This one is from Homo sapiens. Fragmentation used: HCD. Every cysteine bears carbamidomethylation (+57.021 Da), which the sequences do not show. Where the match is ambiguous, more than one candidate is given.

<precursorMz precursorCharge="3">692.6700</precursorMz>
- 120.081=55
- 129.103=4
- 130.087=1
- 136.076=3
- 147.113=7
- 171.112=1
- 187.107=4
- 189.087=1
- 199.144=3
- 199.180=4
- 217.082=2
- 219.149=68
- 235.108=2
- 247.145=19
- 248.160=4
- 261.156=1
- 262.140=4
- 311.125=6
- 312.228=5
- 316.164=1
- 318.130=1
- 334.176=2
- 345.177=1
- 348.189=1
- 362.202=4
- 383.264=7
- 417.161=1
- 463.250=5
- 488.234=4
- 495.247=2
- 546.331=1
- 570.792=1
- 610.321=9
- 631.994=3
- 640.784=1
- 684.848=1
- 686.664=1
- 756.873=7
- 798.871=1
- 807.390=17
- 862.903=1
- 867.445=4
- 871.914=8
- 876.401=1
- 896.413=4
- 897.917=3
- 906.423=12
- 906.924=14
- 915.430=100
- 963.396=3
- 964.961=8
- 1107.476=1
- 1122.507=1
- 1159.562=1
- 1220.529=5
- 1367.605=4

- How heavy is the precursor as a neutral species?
  2074.988 Da. Working: subtract the proton mass 1.00728 from the m/z, then multiply by 3.

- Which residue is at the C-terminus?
  K, that is, lysine.

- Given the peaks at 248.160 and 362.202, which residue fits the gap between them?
  Gap of 114.042 observed, consistent with residue mass 114.043 for asparagine (N).

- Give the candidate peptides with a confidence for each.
  * FVSETESRGSESGIFTNTK	near certain, 99%

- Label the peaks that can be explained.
  Imm-F: 120.08
y1-H2O+: 129.10
y1-NH3+: 130.09
y1+: 147.11
int GI: 171.11
int VS: 187.11
int SE-CO: 189.09
int SE: 217.08
a2+: 219.15
b2+: 247.15
y2+: 248.16
b3-H2O+: 316.16
int SET: 318.13
b3+: 334.18
y3-NH3+: 345.18
y3+: 362.20
y4+: 463.25
b9-H2O++: 488.23
y5+: 610.32
parent-H2O+++: 686.66
y14++: 756.87
b15-NH3++: 798.87
y16-H2O++: 862.90
y8+: 867.45
y16++: 871.91
y17-NH3++: 906.92
y17++: 915.43
y18++: 964.96